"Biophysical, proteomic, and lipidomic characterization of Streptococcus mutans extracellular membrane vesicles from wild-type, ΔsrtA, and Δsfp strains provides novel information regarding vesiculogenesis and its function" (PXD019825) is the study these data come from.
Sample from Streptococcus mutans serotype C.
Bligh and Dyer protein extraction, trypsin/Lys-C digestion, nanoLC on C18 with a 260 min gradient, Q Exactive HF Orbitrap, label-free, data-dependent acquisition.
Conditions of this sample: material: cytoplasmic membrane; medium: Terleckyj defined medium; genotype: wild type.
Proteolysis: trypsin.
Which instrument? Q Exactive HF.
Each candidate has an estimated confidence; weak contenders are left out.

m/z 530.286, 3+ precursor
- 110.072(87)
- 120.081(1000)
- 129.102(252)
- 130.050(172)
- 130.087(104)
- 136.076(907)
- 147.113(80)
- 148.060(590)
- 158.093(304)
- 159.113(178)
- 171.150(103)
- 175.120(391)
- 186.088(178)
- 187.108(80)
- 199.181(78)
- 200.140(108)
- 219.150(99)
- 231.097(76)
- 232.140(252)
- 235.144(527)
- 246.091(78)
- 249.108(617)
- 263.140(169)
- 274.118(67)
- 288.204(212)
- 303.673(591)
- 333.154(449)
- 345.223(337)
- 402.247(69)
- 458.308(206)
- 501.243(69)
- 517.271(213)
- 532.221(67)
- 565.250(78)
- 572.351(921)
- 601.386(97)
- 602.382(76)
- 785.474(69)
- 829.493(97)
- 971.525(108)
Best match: NAFVSVADNVNIIGR (prob. 0.99)
Modifications: none
Calculated mass: 1587.8369 Da
Species: Streptococcus mutans
Order not fixed by the main ion series: N1-A2, V4-V6, A7-D8, N9-V10
Identified fragments:
175.120,y1 +R
232.140,y2 +G
345.223,y3 +I
458.308,y4 +I
572.351,y5 +N
785.474,y7 +NV
971.525,y9 +AD
186.088,b2 +NA
333.154,b3 +F
501.243,b5-18
158.093,a2
159.113,int. VS-28
187.108,int. VS
120.081,immonium F